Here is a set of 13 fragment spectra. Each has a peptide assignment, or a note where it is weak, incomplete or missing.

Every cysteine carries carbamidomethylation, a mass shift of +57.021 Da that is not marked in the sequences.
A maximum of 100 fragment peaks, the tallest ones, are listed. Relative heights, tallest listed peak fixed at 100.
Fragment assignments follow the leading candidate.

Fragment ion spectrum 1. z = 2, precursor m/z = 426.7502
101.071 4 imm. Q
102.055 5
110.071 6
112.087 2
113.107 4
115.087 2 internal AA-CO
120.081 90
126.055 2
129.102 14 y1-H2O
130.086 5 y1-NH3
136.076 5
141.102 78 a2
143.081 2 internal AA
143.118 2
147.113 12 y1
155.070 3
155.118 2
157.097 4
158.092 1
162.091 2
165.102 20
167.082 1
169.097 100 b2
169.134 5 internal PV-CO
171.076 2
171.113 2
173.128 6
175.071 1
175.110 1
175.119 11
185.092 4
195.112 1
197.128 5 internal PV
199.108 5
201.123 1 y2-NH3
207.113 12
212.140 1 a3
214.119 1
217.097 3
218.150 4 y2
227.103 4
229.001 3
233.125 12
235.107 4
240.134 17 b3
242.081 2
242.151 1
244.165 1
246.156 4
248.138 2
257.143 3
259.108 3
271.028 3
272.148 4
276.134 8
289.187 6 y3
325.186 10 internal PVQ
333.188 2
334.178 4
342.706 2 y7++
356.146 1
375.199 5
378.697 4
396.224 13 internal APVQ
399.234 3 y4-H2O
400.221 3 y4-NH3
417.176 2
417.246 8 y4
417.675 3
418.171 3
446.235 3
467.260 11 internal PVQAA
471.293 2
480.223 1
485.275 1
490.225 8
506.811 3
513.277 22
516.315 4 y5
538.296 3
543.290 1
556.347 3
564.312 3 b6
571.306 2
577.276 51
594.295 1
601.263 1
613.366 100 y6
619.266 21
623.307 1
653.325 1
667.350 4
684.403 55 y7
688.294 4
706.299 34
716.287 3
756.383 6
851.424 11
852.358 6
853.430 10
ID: (+26)-AAAPVQAAK
Probability correct: 75%
Not ruled out: none in contention

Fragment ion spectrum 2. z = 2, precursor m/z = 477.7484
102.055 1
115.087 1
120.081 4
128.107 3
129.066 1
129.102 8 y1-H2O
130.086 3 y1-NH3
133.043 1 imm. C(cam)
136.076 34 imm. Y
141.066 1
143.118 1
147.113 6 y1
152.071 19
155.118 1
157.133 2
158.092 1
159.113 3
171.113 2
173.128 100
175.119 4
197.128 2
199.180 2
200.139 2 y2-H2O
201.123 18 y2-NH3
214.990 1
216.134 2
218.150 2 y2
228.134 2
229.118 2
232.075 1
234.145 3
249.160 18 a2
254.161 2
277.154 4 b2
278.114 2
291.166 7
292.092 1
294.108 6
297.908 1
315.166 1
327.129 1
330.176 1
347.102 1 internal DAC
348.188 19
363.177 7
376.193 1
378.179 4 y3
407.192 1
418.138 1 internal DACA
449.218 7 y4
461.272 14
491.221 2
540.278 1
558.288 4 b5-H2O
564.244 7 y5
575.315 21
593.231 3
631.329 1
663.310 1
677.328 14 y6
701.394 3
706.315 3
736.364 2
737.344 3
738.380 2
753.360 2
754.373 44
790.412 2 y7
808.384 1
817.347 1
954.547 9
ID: YLIDACAK at M+1
Probability correct: 90%
Not ruled out: none in contention
Calculated mass: 952.4688 Da | Bonds covered: 7 of 7

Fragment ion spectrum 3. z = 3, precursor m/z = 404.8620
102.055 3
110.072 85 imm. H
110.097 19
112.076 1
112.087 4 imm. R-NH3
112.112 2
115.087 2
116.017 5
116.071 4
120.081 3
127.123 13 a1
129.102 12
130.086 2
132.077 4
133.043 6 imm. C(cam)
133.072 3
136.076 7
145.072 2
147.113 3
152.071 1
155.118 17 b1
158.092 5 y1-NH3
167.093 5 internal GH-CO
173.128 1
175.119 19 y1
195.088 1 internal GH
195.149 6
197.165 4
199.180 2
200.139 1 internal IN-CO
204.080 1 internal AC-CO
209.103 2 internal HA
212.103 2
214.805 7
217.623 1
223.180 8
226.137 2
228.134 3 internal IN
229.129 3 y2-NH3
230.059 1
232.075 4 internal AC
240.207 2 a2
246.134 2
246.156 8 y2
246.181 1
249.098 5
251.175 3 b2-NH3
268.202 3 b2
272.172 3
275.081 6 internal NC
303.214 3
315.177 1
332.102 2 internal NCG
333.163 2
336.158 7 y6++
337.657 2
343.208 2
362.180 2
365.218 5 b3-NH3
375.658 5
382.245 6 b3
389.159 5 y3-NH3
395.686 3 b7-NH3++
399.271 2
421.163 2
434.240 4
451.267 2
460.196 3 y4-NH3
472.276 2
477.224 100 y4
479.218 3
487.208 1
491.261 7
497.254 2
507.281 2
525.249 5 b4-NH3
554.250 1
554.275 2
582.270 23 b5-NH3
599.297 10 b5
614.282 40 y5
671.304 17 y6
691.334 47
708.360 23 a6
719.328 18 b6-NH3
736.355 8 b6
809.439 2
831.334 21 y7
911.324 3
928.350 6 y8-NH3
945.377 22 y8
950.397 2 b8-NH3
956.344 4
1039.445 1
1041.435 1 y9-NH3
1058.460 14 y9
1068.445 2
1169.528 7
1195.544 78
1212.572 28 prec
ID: (+26)-KINCGHACAR
Probability correct: 90%
Not ruled out: none in contention
Calculated mass: 1211.5652 Da | Error: -0.8 ppm | Bonds covered: 8 of 9 | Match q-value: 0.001

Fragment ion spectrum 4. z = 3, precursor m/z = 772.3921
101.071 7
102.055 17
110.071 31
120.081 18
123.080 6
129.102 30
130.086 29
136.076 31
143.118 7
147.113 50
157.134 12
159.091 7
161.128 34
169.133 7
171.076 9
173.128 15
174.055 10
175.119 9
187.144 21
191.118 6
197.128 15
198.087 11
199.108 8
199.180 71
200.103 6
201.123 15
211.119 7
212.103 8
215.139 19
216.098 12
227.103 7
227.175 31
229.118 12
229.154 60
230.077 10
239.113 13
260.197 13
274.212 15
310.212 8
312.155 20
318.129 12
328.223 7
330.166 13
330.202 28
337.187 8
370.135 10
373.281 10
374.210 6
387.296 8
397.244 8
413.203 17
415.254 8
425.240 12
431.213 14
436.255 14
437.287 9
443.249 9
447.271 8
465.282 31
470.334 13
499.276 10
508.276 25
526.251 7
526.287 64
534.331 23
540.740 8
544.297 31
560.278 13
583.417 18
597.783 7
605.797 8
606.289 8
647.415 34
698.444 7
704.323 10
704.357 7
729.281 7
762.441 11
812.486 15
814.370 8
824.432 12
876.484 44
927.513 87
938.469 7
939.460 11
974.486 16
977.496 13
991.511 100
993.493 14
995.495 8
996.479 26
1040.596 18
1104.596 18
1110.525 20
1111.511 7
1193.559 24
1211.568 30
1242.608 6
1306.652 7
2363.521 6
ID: no reliable match

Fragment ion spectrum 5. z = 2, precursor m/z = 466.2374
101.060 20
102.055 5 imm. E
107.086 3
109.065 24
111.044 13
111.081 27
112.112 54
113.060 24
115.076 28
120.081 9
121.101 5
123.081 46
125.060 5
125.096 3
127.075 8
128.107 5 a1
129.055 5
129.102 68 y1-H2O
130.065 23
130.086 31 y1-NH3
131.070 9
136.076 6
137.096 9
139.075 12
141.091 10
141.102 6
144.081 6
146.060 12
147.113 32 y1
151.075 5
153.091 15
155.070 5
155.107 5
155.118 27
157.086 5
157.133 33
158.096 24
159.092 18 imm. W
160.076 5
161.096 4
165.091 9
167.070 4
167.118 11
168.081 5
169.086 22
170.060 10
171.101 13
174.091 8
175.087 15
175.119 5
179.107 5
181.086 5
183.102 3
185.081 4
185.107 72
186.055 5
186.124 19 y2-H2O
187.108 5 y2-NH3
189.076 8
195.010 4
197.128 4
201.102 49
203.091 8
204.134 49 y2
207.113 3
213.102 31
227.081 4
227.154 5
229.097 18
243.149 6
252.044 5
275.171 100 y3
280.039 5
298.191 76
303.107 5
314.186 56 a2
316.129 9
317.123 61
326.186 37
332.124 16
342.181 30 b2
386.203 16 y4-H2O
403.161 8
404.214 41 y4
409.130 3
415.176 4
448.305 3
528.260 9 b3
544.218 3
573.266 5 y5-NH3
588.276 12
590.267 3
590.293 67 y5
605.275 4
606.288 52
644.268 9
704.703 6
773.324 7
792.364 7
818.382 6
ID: (ac)-IWWEAGK
Probability correct: 45%
Not ruled out: none in contention

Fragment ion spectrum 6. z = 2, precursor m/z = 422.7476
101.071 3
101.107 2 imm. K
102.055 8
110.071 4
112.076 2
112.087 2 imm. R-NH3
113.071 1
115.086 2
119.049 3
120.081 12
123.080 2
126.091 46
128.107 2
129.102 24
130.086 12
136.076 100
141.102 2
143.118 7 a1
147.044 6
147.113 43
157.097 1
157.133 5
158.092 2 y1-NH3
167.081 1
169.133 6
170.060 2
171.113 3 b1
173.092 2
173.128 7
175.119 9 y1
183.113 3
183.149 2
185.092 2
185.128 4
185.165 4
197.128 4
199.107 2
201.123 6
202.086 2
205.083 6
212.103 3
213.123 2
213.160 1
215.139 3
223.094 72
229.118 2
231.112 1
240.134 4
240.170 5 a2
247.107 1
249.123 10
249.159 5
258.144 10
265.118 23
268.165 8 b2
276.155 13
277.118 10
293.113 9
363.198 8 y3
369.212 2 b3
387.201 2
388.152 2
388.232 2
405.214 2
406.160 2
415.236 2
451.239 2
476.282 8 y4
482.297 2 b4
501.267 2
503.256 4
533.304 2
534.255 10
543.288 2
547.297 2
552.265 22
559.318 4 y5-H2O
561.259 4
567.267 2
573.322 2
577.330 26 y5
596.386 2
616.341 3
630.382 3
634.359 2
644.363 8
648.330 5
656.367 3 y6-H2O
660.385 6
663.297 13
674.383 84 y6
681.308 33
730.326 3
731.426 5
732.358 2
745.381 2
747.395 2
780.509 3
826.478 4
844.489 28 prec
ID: (ac)-KPTITSR
Probability correct: 75%
Not ruled out: K(ac)PTITSR (15%)
The site of the modification is ambiguous.

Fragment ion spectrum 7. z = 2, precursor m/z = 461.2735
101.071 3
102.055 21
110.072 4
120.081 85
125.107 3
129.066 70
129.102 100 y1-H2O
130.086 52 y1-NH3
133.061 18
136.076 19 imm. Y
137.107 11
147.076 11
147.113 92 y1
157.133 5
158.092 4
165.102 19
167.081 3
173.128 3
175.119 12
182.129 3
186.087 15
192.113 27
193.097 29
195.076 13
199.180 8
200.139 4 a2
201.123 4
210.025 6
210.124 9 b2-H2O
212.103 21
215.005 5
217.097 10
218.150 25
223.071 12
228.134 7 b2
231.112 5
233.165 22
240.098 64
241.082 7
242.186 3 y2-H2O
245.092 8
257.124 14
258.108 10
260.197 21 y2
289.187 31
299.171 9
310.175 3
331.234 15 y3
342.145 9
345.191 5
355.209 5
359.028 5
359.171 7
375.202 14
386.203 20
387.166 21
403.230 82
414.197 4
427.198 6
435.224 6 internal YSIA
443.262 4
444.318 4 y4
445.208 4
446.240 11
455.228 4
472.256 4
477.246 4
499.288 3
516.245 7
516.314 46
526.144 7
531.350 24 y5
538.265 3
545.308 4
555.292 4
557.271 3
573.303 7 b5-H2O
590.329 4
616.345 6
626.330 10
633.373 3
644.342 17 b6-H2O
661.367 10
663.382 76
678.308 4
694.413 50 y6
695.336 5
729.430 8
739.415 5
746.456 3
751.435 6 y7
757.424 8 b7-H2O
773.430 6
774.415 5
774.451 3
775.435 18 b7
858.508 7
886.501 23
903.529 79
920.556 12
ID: (ac)-KGYSIALK
Probability correct: 85%
Not ruled out: none in contention
Calculated mass: 920.5331 Da | Error: -0.7 ppm | Bonds covered: 7 of 7 | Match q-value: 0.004

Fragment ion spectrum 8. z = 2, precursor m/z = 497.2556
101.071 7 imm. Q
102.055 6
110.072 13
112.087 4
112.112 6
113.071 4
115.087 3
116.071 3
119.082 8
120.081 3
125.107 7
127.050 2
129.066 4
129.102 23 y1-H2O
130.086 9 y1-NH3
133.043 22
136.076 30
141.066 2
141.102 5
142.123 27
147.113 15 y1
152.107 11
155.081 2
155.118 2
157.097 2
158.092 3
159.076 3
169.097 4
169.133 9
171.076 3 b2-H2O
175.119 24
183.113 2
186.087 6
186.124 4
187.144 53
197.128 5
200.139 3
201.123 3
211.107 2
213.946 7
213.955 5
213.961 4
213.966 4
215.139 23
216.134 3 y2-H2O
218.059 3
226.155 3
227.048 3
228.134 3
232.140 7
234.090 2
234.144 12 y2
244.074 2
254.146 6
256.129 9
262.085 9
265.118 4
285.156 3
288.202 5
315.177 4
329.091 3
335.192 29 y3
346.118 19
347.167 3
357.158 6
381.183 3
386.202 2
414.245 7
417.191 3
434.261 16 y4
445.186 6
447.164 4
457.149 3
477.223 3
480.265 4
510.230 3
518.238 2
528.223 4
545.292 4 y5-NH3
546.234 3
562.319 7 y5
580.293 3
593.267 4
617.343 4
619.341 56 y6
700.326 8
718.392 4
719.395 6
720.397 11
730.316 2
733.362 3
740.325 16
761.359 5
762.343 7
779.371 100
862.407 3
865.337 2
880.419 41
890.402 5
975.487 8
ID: TSNAGQVTSK at M+1
Probability correct: 99%
Not ruled out: none in contention
Calculated mass: 991.4934 Da | Bonds covered: 6 of 9 | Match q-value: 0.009

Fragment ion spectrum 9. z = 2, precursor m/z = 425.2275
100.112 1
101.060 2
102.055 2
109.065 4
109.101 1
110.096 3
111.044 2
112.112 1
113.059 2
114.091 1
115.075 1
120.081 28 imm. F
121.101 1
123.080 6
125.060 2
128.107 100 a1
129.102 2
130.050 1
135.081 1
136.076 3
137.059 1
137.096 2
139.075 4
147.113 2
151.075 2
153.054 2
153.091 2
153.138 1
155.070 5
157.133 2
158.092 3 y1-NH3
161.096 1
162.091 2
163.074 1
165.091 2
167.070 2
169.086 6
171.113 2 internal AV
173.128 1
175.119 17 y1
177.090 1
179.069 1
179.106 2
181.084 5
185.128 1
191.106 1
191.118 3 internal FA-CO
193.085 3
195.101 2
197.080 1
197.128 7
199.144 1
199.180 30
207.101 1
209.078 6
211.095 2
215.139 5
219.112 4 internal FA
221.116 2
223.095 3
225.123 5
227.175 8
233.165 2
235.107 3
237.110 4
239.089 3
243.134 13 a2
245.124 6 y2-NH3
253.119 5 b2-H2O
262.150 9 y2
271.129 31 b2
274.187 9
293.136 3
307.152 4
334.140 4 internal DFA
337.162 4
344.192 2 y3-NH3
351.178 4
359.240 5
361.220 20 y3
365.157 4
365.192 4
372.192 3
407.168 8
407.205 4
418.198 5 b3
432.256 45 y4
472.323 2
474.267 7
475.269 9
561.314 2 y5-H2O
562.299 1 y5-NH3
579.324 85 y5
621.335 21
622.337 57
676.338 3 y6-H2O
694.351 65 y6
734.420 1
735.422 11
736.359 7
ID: (ac)-LDFAVSR
Probability correct: 85%
Not ruled out: none in contention
Calculated mass: 848.4392 Da | Error: +1.4 ppm | Bonds covered: 6 of 6 | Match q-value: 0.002

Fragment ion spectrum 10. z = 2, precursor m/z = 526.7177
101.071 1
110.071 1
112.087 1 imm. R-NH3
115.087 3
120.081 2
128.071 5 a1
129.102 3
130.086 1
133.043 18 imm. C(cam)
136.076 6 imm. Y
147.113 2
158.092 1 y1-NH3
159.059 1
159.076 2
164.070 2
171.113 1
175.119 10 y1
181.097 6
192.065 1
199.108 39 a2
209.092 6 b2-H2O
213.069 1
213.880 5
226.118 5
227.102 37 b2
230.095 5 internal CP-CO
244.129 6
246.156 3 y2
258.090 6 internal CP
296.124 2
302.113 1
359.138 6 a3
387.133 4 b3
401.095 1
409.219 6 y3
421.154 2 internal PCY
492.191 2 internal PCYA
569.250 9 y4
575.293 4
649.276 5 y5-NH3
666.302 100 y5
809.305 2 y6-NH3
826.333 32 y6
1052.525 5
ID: (+26)-EACPCYAR
Probability correct: 85%
Not ruled out: none in contention
Calculated mass: 1051.4215 Da | Error: -0.7 ppm | Bonds covered: 6 of 7 | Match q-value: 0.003

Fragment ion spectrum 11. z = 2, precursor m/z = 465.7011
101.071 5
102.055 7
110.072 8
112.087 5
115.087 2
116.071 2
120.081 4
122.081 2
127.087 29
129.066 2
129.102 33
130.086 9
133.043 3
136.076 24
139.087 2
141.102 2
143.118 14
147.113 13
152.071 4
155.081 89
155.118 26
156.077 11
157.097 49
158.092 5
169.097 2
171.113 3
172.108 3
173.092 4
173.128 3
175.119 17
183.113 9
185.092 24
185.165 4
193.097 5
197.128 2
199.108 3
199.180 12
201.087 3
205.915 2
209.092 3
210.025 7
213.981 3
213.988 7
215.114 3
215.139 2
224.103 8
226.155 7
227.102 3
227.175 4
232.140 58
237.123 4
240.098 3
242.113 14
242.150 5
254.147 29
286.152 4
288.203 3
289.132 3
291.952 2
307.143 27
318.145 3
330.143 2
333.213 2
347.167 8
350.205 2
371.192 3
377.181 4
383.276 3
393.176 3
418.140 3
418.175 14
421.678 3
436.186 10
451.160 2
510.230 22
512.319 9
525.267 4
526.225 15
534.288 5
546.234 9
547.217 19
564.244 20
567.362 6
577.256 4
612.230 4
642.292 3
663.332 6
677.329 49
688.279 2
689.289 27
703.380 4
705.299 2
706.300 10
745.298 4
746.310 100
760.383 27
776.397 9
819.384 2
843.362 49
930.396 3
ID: unknown

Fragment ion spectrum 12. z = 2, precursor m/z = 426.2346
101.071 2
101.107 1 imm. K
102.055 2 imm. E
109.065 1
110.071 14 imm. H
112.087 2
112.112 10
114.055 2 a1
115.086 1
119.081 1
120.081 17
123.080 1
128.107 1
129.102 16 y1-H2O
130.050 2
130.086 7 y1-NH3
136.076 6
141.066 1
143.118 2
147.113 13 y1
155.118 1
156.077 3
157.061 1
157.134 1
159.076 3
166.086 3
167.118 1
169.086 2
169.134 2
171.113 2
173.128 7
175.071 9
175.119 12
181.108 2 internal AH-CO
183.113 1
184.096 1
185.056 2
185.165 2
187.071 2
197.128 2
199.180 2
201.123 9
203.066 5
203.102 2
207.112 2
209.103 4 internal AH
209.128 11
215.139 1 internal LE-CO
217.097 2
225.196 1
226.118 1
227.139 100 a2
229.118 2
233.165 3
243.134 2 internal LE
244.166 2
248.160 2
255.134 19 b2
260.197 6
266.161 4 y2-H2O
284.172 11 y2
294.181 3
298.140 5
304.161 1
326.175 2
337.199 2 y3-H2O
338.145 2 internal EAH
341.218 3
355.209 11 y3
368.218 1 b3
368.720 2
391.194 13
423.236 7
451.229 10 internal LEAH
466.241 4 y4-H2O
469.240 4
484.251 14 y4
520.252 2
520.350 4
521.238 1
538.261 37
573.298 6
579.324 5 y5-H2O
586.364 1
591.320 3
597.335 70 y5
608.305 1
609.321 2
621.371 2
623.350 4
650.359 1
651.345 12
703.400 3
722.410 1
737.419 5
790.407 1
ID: (+26)-DILEAHK
Probability correct: 70%
Not ruled out: none in contention

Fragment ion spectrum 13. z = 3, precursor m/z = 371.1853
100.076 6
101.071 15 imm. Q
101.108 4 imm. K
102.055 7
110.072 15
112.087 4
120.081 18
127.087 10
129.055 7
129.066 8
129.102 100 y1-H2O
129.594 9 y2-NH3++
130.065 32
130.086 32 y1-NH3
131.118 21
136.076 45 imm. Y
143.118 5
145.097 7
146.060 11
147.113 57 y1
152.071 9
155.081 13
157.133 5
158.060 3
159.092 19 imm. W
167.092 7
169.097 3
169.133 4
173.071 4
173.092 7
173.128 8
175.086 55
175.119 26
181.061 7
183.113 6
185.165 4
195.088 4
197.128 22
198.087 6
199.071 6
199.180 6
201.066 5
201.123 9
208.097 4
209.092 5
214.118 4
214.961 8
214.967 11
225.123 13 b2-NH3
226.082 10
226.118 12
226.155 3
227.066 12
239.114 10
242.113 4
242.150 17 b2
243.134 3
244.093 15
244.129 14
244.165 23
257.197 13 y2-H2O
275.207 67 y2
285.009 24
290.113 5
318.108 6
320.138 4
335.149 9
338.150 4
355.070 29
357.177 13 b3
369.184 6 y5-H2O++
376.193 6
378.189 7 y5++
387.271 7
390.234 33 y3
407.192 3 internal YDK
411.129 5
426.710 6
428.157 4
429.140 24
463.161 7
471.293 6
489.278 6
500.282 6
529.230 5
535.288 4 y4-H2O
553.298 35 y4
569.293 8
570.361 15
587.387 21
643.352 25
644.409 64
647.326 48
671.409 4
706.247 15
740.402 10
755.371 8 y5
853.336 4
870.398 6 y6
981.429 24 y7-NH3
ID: IQDW(ox)YDKK
Probability correct: 75%
Not ruled out: none in contention

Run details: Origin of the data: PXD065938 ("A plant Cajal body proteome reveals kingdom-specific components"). Species: Nicotiana benthamiana. The study isolates plant Cajal bodies from Nicotiana benthamiana leaves by fluorescence-activated nuclei and particle sorting of coilin-GFP-labelled particles and profiles them by label-free proteomics against nuclear input and negative-control samples. TurboID proximity labelling with Cajal body proteins as baits, against free TurboID, complements the isolated proteome. The deposited runs are search-engine peak list partitions, each pooling spectra from all samples of one experiment. Digestion was done with trypsin. Where isotope peaks gave a fragment's charge, it was converted to its singly charged m/z.